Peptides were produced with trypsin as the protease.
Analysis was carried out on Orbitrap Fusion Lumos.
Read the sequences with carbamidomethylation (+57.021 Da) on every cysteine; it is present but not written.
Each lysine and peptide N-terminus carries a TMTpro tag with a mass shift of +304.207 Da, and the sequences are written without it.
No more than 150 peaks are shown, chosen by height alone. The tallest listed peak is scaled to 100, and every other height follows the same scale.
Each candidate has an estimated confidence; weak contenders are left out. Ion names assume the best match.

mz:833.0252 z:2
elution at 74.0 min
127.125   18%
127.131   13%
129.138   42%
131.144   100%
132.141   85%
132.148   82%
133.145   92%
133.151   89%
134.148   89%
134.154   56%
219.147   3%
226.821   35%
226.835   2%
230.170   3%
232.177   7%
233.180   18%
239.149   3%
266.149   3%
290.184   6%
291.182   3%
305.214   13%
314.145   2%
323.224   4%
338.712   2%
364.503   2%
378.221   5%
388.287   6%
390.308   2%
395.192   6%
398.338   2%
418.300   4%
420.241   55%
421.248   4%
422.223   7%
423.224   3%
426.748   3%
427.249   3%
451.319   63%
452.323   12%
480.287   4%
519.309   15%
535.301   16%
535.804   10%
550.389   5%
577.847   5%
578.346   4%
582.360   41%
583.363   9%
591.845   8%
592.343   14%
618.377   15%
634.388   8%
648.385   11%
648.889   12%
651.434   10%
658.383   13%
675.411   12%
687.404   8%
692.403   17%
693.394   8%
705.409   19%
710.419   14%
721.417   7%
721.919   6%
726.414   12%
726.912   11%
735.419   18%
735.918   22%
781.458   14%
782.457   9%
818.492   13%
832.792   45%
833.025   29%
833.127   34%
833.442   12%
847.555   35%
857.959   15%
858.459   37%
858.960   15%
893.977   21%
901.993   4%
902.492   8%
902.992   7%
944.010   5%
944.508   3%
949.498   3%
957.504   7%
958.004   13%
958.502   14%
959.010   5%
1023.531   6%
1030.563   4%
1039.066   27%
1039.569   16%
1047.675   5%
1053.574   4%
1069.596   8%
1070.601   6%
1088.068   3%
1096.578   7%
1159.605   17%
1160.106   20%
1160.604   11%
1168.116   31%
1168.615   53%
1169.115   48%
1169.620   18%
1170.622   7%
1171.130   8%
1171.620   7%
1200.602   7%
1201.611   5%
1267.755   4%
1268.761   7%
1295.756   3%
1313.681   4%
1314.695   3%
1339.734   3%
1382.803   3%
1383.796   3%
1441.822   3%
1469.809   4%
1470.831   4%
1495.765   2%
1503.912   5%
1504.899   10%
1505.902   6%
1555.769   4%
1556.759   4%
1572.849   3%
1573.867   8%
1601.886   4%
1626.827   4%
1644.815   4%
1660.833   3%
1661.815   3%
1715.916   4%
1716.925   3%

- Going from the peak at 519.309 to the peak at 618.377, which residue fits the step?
  The step is 99.068; valine (V) has residue mass 99.068 and matches it.

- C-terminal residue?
  It is lysine (K).

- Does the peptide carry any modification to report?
  No, there is none to report.

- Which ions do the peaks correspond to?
  131.144 reporter ion, 133.145 reporter ion, 133.151 reporter ion, 134.148 reporter ion, 132.141 reporter ion, 132.148 reporter ion, 451.319 y1+, 134.154 reporter ion, 420.241 b1+, 129.138 reporter ion, 847.555 y5+, 833.025 p++, 705.409 b4+, 127.125 reporter ion, 618.377 b3+, 519.309 b2+, 818.492 b5+, 305.214 intact tag, 127.131 reporter ion, 452.323 y1+ iso1, 651.434 y3+, 687.404 b4-H2O+, 550.389 y2+, 1047.675 y7+, 421.248 b1+ iso1

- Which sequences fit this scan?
  DVVSIPVTVK
Estimated confidence: 99%
Another precursor seems to contribute: DVRPPAELISSMNAQMK, charge 3, m/z 832.46; its peaks: 582.360 y2+, 675.411 b3+, 710.419 y3+, 781.458 y4+, 1069.596 b7+, 1200.602 y8+, 1295.756 b9+, 1313.681 y9+, 1382.803 b10+